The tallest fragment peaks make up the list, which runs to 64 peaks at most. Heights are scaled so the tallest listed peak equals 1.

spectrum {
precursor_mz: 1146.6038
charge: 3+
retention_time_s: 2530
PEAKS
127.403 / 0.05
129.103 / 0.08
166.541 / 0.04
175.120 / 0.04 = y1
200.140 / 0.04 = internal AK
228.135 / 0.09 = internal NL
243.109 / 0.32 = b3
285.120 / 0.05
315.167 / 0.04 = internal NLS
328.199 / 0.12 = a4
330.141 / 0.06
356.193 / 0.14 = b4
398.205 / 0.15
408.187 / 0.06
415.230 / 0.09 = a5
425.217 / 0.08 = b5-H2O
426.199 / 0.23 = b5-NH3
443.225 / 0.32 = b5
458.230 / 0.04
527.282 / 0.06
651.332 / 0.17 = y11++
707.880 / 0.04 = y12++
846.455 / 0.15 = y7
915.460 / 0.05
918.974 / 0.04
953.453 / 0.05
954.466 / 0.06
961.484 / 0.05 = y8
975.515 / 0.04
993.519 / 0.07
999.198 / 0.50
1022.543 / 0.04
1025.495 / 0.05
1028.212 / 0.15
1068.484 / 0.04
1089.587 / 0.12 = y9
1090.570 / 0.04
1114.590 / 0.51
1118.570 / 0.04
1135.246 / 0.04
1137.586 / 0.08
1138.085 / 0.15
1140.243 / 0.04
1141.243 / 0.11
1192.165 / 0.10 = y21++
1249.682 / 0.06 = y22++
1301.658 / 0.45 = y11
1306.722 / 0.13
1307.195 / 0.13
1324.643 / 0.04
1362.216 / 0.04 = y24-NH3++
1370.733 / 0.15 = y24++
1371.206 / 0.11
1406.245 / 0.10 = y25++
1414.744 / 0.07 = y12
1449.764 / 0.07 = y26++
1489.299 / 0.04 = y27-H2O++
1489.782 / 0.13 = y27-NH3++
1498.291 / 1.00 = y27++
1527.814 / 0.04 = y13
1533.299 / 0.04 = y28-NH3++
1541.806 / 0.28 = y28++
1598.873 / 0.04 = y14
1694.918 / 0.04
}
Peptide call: GANLSPSAQNDLEVAKIMALIPDKDWNGVKSR
Estimated probability: 0.99
Also possible: nothing close
Mods: none | Molecular formula: C149H245N43O48S | Theoretical neutral mass: 3436.7773 Da | Precursor error: +3.6 ppm | Backbone bonds with an ion: 16 of 31 | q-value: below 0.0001 | Order taken from the database: G1-N3, Q9-N10, L12-M18, P22-D23, W26-S31

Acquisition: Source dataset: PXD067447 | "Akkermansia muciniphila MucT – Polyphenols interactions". Sample from Akkermansia muciniphila ATCC BAA-835. The sample: strain: MucT (ATCC BAA-835); material: cells; medium: basal medium; treatment: vehicle control; time: 12 h. Protease used: trypsin. Spectra from Orbitrap Exploris 480, fragmentation method HCD.